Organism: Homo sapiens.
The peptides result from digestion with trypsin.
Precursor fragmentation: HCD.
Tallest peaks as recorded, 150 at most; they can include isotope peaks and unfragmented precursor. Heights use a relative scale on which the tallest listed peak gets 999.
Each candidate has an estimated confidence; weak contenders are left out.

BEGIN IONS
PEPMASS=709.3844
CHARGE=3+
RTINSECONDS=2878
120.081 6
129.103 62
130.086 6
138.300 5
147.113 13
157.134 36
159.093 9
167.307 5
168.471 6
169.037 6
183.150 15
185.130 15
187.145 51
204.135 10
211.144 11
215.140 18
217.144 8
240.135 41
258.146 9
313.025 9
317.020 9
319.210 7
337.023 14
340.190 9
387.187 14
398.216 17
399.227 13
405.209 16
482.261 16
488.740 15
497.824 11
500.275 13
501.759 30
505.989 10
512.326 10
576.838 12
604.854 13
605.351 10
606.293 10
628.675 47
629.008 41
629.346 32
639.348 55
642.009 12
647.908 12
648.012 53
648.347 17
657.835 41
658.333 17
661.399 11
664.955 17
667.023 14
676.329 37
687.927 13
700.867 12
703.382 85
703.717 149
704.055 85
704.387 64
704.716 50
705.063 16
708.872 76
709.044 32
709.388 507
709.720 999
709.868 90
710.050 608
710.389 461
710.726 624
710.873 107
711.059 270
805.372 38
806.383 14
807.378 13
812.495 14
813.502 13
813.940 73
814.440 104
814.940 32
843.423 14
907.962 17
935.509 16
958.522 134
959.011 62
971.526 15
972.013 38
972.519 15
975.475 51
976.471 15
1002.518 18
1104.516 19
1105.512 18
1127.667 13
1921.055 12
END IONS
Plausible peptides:
1. AIKEKEIPIEGLEFMGHGK, probability 99%
Mods: none
Chemical formula: C96H156N24O28S
Neutral mass: 2125.131 Da
Peak assignments: 120.08: imm(F), 129.10: y1-H2O, 130.09: y1-NH3, 147.11: y1, 157.13: a2, 185.13: b2, 204.14: y2, 340.19: internal-EIP, 387.19: internal-EKE, 398.22: y4, 500.28: internal-EKEI, 604.85: b11^2+, 605.35: b11^2+ isotope, 648.01: y17^3+, 648.35: y17^3+ isotope, 657.84: y12^2+, 658.33: y12^2+ isotope, 661.40: b12^2+, 676.33: y6, 703.38: parent-H2O^3+, 703.72: parent-NH3^3+, 704.06: parent-NH3^3+ isotope, 704.39: parent-NH3^3+ 2nd isotope, 704.72: parent-NH3^3+ 3rd isotope, 709.39: parent^3+, 709.72: parent^3+ isotope, 710.05: parent^3+ 2nd isotope, 710.39: parent^3+ 3rd isotope, 805.37: y7, 812.50: b7, 813.50: b7 isotope, 971.53: y17^2+, 975.48: y9, 976.47: y9 isotope, 1104.52: y10, 1105.51: y10 isotope